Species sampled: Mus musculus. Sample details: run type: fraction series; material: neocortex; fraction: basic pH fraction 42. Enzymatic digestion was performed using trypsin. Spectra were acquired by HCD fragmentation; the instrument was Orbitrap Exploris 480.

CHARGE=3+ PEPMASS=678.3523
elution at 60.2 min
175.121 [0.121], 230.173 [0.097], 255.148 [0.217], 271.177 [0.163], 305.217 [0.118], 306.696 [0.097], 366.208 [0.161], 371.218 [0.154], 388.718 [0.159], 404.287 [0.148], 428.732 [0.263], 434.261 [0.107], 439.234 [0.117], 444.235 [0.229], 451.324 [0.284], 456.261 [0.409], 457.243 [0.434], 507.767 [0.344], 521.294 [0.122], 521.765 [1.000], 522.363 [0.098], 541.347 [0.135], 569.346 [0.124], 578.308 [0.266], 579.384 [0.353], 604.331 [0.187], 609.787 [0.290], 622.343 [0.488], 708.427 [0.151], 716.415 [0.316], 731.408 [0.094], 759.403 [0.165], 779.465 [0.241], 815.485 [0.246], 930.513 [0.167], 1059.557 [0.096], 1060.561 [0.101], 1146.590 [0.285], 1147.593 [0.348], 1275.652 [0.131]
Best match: (tmtpro)-ESTHQSEDVFLPSPR - secure, 99%
PTMs: a TMTpro tag on the N-terminus
Chemical formula: C82[13C]7H138N22[15N]2O30
Calculated monoisotopic mass: 2032.0186 Da
Error: +8.1 ppm
Cleavages seen: 12 of 14
Protein: Rho GTPase-activating protein 5 (Arhgap5, P97393)
Location: 956-970
Measured neutral mass: 2032.035 Da
Residues whose order the peaks leave open: P12-P14
Identified fragments:
175.12  y1
255.15  y2-NH3
305.22  cleaved tag
434.26  b1
439.23  y4-NH3
444.24  b5++
456.26  y4
457.24  y8-NH3++
521.29  b2
521.77  y9-NH3++
569.35  y5
604.33  b3-H2O
609.79  b8++
622.34  b3
716.42  y6
731.41  a4
759.40  b4
815.49  y7
930.51  y8
1059.56  y9
1060.56  y9 isotope
1146.59  y10
1147.59  y10 isotope